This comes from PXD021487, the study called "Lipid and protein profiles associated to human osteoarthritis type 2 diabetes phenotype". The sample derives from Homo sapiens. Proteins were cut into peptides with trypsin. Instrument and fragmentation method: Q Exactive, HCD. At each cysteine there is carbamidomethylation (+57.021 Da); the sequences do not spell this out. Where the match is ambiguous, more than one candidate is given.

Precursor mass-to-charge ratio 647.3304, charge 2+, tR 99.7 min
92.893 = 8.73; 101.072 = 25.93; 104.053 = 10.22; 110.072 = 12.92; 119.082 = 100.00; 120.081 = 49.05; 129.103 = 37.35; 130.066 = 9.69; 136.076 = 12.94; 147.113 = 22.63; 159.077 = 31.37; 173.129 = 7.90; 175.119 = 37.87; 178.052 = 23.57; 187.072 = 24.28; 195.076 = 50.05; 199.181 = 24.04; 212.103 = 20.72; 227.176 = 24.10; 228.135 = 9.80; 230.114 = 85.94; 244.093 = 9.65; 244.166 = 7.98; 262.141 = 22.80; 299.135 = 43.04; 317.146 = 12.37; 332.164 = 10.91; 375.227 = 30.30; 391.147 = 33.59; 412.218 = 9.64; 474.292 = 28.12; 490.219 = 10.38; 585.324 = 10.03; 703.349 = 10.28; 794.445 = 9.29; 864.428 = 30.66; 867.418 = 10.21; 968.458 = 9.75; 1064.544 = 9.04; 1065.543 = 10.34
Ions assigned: 147.11: y1+, 262.14: y2+, 375.23: y3+, 474.29: y4+, 864.43: y7+, 1064.54: y9+, 230.11: b2+, 317.15: b3+, 129.10: y1-H2O+, 585.32: y5-NH3+, 212.10: b2-H2O+, 299.14: b3-H2O+, 412.22: b4-H2O+, 332.16: int SIM, 391.15: int MMQ, 490.22: int MMQV, 101.07: Q immonium, 104.05: M immonium, 1065.54: y9+ isotope
Matches:
* TQSIMMQVLDK (99%)
Modifications: none | Chemical formula: C54H96N14O18S2 | Theoretical neutral mass: 1292.6468 Da | Error: -0.5 ppm | Matched intensity: 49% | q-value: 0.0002 | Protein match: Platelet-derived growth factor receptor-like protein (PDGFRL, Q15198) | Location: 64-74 | Protein's organism: Homo sapiens | Stretches of unproven order: T1-Q2, M5-Q7